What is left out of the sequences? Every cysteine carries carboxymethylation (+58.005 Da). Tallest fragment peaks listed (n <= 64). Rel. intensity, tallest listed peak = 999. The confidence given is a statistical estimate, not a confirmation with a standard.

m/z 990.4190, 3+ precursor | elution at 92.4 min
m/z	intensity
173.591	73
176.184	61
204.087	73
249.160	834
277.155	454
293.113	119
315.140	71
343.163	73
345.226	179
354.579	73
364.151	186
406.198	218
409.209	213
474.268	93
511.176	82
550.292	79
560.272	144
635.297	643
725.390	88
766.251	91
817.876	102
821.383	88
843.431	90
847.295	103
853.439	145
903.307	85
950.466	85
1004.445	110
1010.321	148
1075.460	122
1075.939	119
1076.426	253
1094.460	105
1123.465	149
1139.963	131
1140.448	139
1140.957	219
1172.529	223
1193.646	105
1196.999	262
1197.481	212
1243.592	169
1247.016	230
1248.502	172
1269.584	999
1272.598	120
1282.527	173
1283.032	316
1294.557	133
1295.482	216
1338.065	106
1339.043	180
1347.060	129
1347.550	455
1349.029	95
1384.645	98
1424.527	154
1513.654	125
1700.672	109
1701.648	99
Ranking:
* IYEATLEDCCAKEDPPACYATVFDK (prob. 50%)
* LYEATLEDCCAKEDPPACYATVFDK (prob. 50%)
Measured neutral mass: 2968.235 Da
Marked peaks (best match): y(3) (409.21), y(7) (843.43), y(8) (1004.45), y(10) (1172.53), y(11) (1269.58), y(11)^2 (635.30), y(13) (1513.65), y(14)^2 (821.38), y(19)^2 (1139.96), y(21)^2 (1247.02), y(22)^2 (1282.53), y(23)^2 (1347.06), b(2) (277.16), b(3) (406.20), b(14) (1700.67), y(23)-H2O^2 (1338.07), b(5)-H2O (560.27), a(2) (249.16), internal YE (293.11), internal YEA (364.15), y(22)^2 13C (1283.03)

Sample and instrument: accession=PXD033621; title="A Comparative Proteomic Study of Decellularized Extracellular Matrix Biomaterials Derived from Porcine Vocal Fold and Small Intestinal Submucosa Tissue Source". Organism: Sus scrofa. Recorded for this sample: material: small intestinal submucosa; treatment: decellularized (commercial). The digest was prepared with trypsin. These spectra were measured on Orbitrap Fusion.